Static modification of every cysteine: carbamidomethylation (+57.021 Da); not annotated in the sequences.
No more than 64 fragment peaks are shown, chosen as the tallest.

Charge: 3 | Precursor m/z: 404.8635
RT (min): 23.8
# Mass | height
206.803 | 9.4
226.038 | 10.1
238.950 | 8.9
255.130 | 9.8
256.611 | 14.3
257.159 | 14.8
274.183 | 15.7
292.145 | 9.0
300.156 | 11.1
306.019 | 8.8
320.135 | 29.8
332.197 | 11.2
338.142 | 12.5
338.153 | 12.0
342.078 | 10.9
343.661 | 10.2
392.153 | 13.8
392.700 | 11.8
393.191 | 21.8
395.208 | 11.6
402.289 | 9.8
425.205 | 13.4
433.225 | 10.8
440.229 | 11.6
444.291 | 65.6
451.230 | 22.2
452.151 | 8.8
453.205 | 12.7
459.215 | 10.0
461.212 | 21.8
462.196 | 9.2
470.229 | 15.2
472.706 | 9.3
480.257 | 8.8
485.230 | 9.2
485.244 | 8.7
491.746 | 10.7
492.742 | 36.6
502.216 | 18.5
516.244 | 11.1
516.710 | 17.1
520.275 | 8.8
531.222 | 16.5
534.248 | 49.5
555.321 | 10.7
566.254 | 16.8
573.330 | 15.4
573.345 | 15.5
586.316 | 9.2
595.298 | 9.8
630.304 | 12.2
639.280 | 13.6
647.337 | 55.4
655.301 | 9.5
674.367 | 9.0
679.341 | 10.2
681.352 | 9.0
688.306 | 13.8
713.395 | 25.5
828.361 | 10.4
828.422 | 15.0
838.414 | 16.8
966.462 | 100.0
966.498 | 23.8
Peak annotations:
| m/z | ion |
|---|---|
| 332.197 | y(3) +ANK |
| 534.248 | y(5) +DS |
| 647.337 | y(6) +I |
| 392.700 | y(7)^2 +H |
| 492.742 | y(9)^2 +EA |
| 566.254 | b(5) |
| 679.341 | b(6) +I |
| 516.244 | y(5)-H2O |
| 630.304 | y(6)-NH3 |
| 838.414 | y(8)-NH3 |
| 966.462 | y(9)-H2O |
| 451.230 | LEAH internal |
Leading candidate: DLEAHIDSANK (0.99)
Modified residues: none; Formula: C50H81N15O20; Matched intensity: 33%; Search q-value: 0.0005; Species: Homo sapiens

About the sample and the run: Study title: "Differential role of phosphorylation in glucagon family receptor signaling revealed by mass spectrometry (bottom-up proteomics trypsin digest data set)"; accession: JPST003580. Sample origin: Homo sapiens. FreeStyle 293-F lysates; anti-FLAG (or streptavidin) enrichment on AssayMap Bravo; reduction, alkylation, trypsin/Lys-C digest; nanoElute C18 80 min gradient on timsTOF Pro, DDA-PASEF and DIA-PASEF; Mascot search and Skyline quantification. Conditions of this sample: strain: FreeStyle 293-F; material: cells; treatment: vehicle (DMSO); time: 10 min. Enzymatic digestion was performed using trypsin.